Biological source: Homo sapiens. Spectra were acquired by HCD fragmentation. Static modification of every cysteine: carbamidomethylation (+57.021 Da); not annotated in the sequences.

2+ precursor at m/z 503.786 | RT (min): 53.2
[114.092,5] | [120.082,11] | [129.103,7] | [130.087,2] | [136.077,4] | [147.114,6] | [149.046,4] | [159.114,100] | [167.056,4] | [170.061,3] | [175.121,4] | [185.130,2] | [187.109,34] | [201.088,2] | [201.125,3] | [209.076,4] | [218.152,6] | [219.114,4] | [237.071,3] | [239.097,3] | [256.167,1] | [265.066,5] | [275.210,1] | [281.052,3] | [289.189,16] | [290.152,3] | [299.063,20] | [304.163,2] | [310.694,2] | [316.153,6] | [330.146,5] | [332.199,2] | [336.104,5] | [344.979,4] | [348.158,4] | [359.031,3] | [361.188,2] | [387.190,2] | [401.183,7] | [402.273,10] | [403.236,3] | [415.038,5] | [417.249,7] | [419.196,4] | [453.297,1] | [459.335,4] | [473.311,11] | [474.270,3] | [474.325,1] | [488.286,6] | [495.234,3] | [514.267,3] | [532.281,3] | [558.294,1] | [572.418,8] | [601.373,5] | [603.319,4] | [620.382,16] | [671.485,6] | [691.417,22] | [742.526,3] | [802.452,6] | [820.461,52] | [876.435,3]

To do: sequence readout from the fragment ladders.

The precursor is at m/z 503.786, its charge is 2+, and its neutral mass is 1005.557 Da.

Reading from the C-terminal end, the y series starts at water plus a proton (19.018):
y1 147.114: +128.096 = K
y2 218.152: +71.038 = A
y3 289.189: +71.037 = A
y4 402.273: +113.084 = L/I
y5 473.311: +71.038 = A
y6 620.382: +147.071 = F
y7 691.417: +71.035 = A
y8 820.461: +129.044 = E
End of the y ladder to MH+: 186.10 = a gap, perhaps S + V

The b ions, taken from the N-terminus, build up from a proton (1.007):
b2 187.109: +186.102 = a gap, perhaps S + V
b3 316.153: +129.044 = E
b4 387.190: +71.037 = A

These steps get as far as [186.102]EAFALAAK, leaving the gaps open. L is written for L/I.

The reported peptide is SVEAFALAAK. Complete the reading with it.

186.102 Da is SV, whose residues add up to 186.100.
Whole peptide: calculated 1005.549 Da, measured 1005.557.

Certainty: 99%
Assignments: 147.11 = y1; 218.15 = y2; 289.19 = y3; 402.27 = y4; 473.31 = y5; 620.38 = y6; 310.69 = y6^2; 691.42 = y7; 820.46 = y8; 187.11 = b2; 316.15 = b3; 387.19 = b4; 129.10 = y1-H2O; 130.09 = y1-NH3; 201.13 = y2-NH3; 802.45 = y8-H2O; 159.11 = a2; 185.13 = int(AL); 201.09 = int(EA); 219.11 = int(AF); 256.17 = int(ALA); 290.15 = int(AFA); 330.15 = int(EAF-H2O); 332.20 = int(FAL); 348.16 = int(EAF); 403.24 = int(AFAL); 419.20 = int(EAFA); 120.08 = imm F